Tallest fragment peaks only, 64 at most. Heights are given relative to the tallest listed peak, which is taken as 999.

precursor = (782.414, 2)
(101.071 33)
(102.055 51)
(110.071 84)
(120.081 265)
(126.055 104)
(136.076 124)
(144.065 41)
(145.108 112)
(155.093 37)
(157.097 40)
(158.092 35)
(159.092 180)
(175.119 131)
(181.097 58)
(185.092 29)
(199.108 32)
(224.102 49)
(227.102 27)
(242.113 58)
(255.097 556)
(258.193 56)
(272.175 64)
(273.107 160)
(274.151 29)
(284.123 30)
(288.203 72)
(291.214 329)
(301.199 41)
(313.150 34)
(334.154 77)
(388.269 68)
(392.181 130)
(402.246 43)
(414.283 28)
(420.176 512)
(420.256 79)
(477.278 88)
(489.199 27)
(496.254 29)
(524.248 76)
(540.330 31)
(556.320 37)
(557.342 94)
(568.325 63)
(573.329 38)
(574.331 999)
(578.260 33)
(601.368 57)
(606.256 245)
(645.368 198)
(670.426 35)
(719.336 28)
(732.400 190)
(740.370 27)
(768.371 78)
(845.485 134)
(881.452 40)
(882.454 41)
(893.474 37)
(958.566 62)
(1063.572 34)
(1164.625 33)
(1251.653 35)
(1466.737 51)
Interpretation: (+42.01)-TEFWLISAPGEK(+144.10) (confidence 0.99)
Modifications: acetylation on the N-terminus and an iTRAQ 4-plex tag on K12
Elemental formula: C71[13C]3H110N15[15N]O21
Monoisotopic mass: 1562.8102 Da
Matched intensity: 69%
Cleavages seen: 11 of 11
Protein match: V-type proton ATPase subunit C 1 (Atp6v1c1, Q9Z1G3)
Residues: 2-13
Organism: Mus musculus
Order taken from the database: none
Peak identities: y1 +K(+144.10) (291.214), y2 +E (420.256), y3 +G (477.278), y4 +P (574.331), y5 +A (645.368), y6 +S (732.400), y7 +I (845.485), y8 +L (958.566), b1 +(+42.01)-T (144.065), b2 +E (273.107), b3 +F (420.176), b4 +W (606.256), b5 +L (719.336), y2-H2O (402.246), y4-H2O (556.320), b2-H2O (255.097), a3 (392.181), a4 (578.260), int PGE (284.123), int SAPG (313.150), int FW (334.154), imm. E (102.055), imm. F (120.081), imm. W (159.092), intact tag (145.108)

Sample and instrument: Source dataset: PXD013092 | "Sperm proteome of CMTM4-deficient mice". Derived from Mus musculus. The peptides come from proteins digested with trypsin. Instrument used: Q Exactive.